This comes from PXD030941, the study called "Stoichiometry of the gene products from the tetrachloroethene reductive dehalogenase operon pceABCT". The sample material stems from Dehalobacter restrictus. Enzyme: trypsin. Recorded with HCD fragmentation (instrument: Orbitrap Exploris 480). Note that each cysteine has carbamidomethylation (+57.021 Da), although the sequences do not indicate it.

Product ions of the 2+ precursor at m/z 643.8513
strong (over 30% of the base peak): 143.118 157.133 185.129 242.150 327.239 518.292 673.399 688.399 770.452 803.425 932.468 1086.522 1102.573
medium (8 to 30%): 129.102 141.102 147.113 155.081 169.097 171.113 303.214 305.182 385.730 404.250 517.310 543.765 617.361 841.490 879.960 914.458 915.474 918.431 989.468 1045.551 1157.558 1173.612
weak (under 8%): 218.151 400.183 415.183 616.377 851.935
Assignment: LAGIEDAVNVSAK [secure, 99%]
PTMs: none
Chemical formula: C55H95N15O20
Precursor error: +0.2 ppm
Explained intensity: 66%
Bonds covered: 12 of 12
Protein's organism: Dehalobacter restrictus
Neutral mass: 1285.688 Da
Annotated peaks: 147.113 is y1 | 218.151 is y2 | 305.182 is y3 | 404.250 is y4 | 518.292 is y5 | 617.361 is y6 | 688.399 is y7 | 803.425 is y8 | 932.468 is y9 | 1045.551 is y10 | 1102.573 is y11 | 1173.612 is y12 | 185.129 is b2 | 242.150 is b3 | 129.102 is y1-H2O | 914.458 is y9-H2O | 157.133 is a2 | 143.118 is GI-CO internal | 171.113 is GI internal | 400.183 is DAVN internal | 415.183 is GIED internal